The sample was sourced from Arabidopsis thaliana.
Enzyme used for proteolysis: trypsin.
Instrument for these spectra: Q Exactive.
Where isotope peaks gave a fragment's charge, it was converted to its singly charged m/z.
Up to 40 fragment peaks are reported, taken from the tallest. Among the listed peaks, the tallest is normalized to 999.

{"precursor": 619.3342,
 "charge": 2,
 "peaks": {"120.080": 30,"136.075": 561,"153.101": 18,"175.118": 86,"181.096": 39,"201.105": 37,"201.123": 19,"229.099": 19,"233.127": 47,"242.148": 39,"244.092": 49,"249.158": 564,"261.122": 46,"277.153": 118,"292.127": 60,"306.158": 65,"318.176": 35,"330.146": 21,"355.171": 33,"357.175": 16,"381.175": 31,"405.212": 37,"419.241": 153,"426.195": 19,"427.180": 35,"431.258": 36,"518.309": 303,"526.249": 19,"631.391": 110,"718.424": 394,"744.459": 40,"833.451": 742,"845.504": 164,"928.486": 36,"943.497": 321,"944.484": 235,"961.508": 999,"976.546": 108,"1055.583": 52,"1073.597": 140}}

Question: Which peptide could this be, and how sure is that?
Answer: YLQDSIVLMR
Confidence in the match: 99%

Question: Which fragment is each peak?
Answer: y1 at 175.118, y2 at 306.158, y3 at 419.241, y4 at 518.309, y5 at 631.391, y6 at 718.424, y7 at 833.451, y8 at 961.508, b2 at 277.153, b3 at 405.212, y8-H2O at 943.497, y8-NH3 at 944.484, a2 at 249.158, internal-SI at 201.123, internal-LQ at 242.148, internal-QD at 244.092, internal-LQD at 357.175, imm(Y) at 136.075

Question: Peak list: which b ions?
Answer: b2 and b3.

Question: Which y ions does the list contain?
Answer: y1, y2, y3, y4, y5, y6, y7 and y8.

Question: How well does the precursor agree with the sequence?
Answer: The calculated value is m/z 619.3341, and the resulting error is +0.2 ppm.

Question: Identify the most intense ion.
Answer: Identity of m/z 961.508: y8 - the last 8 residues (QDSIVLMR), charge 1+.